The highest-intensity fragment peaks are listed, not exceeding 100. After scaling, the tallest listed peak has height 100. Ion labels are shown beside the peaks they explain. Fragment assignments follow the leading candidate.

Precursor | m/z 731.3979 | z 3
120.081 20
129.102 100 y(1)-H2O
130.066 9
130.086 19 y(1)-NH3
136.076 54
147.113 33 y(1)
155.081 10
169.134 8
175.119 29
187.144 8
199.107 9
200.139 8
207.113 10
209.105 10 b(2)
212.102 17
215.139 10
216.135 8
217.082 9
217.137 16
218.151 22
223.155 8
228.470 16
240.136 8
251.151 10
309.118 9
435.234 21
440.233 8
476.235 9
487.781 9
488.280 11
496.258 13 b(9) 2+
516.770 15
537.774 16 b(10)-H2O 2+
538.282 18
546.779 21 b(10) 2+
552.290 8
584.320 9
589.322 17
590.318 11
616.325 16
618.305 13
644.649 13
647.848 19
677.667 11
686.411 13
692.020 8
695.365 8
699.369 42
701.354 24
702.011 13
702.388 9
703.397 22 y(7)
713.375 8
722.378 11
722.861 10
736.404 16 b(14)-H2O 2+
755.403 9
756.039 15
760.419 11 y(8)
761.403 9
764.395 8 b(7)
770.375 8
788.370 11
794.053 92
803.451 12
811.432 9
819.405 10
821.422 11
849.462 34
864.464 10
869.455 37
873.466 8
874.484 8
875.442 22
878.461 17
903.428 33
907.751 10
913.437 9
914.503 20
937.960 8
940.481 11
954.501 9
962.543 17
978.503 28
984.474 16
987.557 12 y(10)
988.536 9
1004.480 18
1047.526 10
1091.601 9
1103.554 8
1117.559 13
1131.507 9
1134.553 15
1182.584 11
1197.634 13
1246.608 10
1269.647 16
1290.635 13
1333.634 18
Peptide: AHAERQAINTIVQGSAADIVK, 0.90
PTMs: none; Monoisotopic mass: 2191.1709 Da; Precursor error: +0.4 ppm; Matched intensity: 18%; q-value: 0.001; Observed mass: 2191.172 Da; Residues whose order the peaks leave open: A1-H2, A3-A7, I8-N9, V12-Q13, S15-V20
Probable co-eluting peptide: KSEIEYYAM[+15.9949]LAK [z=2] - 216.14 b(2) | 218.15 y(2) | 913.44 b(7) | 984.47 b(8) | 1004.48 y(8) | 1117.56 y(9) | 1131.51 b(9) | 1246.61 y(10) | 1333.63 y(11)

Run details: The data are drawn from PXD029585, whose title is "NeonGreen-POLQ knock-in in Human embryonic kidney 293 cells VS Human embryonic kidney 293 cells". The sample was prepared from Homo sapiens. Recorded for this sample: strain: HEK-293T; material: nuclear extract; extract: mNeonGreen-Trap immunoprecipitation. enzyme=trypsin. The mass spectrometer used was Orbitrap Exploris 480, with HCD as the fragmentation method.